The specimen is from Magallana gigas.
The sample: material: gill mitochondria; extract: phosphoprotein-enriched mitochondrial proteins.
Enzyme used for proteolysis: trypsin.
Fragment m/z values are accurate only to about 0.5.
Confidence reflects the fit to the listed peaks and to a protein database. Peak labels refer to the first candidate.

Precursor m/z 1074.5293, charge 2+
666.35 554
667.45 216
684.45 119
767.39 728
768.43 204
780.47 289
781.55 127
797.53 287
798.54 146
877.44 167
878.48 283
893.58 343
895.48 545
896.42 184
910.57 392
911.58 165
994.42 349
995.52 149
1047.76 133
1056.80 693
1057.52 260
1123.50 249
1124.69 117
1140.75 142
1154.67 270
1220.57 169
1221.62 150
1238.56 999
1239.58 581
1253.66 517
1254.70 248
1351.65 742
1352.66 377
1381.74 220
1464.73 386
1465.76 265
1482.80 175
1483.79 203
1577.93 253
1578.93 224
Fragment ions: y7+ 666.35 | y8+ +T 767.39 | y9+ +Q 895.48 | y10+ +V 994.42 | y11+ +E 1123.50 | y12+ +D 1238.56 | y13+ +I 1351.65 | y14+ +L 1464.73 | y15+ +L 1577.93 | b6+ 684.45 | b7+ +L 797.53 | b8+ +I 910.57 | b10+ +DE 1154.67 | b11+ +V 1253.66 | b12+ +Q 1381.74 | b13+ +T 1482.80 | y9-H2O+ 877.44 | y9-NH3+ 878.48 | y12-H2O+ 1220.57 | b7-NH3+ 780.47 | b8-NH3+ 893.58 | y8+ 13C 768.43 | b7-NH3+ 13C 781.55 | b7+ 13C 798.54 | y9+ 13C 896.42 | b8+ 13C 911.58 | y10+ 13C 995.52 | y11+ 13C 1124.69 | y12-H2O+ 13C 1221.62 | y12+ 13C 1239.58 | b11+ 13C 1254.70 | y13+ 13C 1352.66 | y15+ 13C 1578.93
Sequence: ENEVVLLIDEVQTGC[Carbamidomethyl]GSTGK
Confidence: 90%
Other contenders: none
Elemental formula: C89H150N24O35S
Theoretical neutral mass: 2147.0416 Da
Precursor neutral mass: 2147.044 Da
Order not fixed by the main ion series: E1-V5, G14-K20